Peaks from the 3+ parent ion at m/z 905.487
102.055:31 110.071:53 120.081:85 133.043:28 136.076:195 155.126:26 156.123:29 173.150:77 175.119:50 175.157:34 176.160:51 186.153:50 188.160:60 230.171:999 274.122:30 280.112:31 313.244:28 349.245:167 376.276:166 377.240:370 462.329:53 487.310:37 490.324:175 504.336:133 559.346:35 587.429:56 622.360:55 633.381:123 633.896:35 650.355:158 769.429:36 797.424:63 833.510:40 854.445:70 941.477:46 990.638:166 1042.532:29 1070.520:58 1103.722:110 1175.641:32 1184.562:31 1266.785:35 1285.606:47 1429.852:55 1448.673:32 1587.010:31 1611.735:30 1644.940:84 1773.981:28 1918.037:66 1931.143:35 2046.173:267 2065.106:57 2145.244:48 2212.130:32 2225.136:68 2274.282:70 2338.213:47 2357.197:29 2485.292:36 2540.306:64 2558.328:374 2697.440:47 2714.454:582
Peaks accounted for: y_1 +K(tmt) at 376.28; y_2 +Q at 504.34; y_3 +E at 633.38; y_4 +K(tmt) at 990.64; y_5 +I at 1103.72; y_6 +Y at 1266.79; y_6 2+ at 633.90; y_7 +Y at 1429.85; y_10 +GGT at 1644.94; y_11 +E at 1773.98; y_13 +GS at 1918.04; y_14 +F at 2065.11; y_15 +C(cam) at 2225.14; y_16 +L at 2338.21; b_1 +(tmt)-F at 377.24; b_2 +L at 490.32; b_3 +C(cam) at 650.36; b_4 +F at 797.42; b_5 +G at 854.45; b_6 +S at 941.48; b_7 +E at 1070.52; b_9 +GG at 1184.56; b_10 +T at 1285.61; b_11 +Y at 1448.67; b_12 +Y at 1611.74; y_2-NH3 at 487.31; a_1 at 349.25; a_2 at 462.33; a_3 at 622.36; a_4 at 769.43; a_7 at 1042.53; precursor at 2714.45; internal-LC(cam) at 274.12; E immonium at 102.06; F immonium at 120.08; C(cam) immonium at 133.04; Y immonium at 136.08; intact tag at 230.17
Peptide: (tmt)-FLC(cam)FGSEGGTYYIK(tmt)EQK(tmt)
Match probability: 99%
Could also be: none
Mods: a TMT 6/10/11-plex tag on the N-terminus, carbamidomethylation on C3, a TMT 6/10/11-plex tag on K14 and a TMT 6/10/11-plex tag on K17; Matched intensity: 73%; Backbone bonds with an ion: 15 of 16; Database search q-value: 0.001; Protein match: RNA-binding protein RO60 (RO60, P10155); Organism: Homo sapiens; Residues whose order the peaks leave open: none

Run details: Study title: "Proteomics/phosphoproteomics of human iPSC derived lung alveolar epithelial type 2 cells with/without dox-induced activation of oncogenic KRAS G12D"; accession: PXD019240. The sample derives from Homo sapiens. The sample: strain: iPSC line with NKX2-1 GFP and SFTPC tdTomato reporters; material: iPSC-derived alveolar epithelial type 2 cells; genotype: doxycycline-inducible KRAS G12D in AAVS1; extract: whole proteome; tmt mix: doxycycline vs vehicle. The proteins underwent trypsin digestion. The instrument was Q Exactive HF-X. Processing: isotope clusters collapsed and converted to charge 1; other peaks left as measured.